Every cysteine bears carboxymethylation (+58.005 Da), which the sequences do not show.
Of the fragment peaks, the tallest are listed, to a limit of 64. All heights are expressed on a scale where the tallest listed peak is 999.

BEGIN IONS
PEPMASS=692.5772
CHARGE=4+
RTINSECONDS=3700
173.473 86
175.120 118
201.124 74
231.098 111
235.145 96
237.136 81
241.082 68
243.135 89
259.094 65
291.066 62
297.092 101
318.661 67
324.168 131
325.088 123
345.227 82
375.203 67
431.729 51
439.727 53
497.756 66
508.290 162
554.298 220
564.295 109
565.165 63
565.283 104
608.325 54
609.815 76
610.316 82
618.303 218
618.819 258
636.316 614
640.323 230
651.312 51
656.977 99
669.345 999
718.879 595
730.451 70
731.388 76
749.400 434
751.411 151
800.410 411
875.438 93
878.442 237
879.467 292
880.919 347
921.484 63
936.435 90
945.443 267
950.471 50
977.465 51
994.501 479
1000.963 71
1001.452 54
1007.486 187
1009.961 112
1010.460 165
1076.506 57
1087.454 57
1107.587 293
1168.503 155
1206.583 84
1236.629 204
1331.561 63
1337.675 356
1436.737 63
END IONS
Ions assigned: [(175.120, "y1"), (345.227, "y3"), (508.290, "y4"), (751.411, "y6"), (879.467, "y7"), (994.501, "y8"), (497.756, "y8^2"), (1107.587, "y9"), (554.298, "y9^2"), (1236.629, "y10"), (618.819, "y10^2"), (1337.675, "y11"), (669.345, "y11^2"), (1436.737, "y12"), (718.879, "y12^2"), (800.410, "y13^2"), (880.919, "y14^2"), (945.443, "y15^2"), (1009.961, "y16^2"), (237.136, "b2"), (324.168, "b3"), (565.283, "b6"), (636.316, "b7"), (318.661, "b7^2"), (749.400, "b8"), (375.203, "b8^2"), (878.442, "b9"), (439.727, "b9^2"), (1007.486, "b10"), (1168.503, "b11"), (1331.561, "b12"), (431.729, "y7-NH3^2"), (609.815, "y10-H2O^2"), (936.435, "y15-H2O^2"), (1000.963, "y16-H2O^2"), (1001.452, "y16-NH3^2"), (618.303, "b7-H2O"), (731.388, "b8-H2O"), (201.124, "VT internal"), (231.098, "TE internal"), (241.082, "EE-H2O internal"), (243.135, "LE internal"), (259.094, "EE internal"), (291.066, "EC internal"), (297.092, "CY-CO internal"), (325.088, "CY internal"), (610.316, "y10-H2O^2+i"), (1010.460, "y16^2+i")]
Candidate: VHSPSGALEECYVTEIDQDKYAVR
How sure: 98%
Modifications: only the fixed ones
Formula: C119H183N31O43S
Bonds covered: 18 of 23
From protein: Filamin-A (Flna, Q8BTM8)
Protein's organism: Mus musculus
Observed mass: 2766.280 Da
Residues whose order the peaks leave open: V1-H2, P4-G6, D19-K20, A22-V23

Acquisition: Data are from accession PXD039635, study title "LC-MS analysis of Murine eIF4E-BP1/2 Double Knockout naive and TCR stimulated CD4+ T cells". Sample origin: Mus musculus. The sample: material: CD4+ T cells. Digestion: trypsin. Source instrument: Orbitrap Fusion.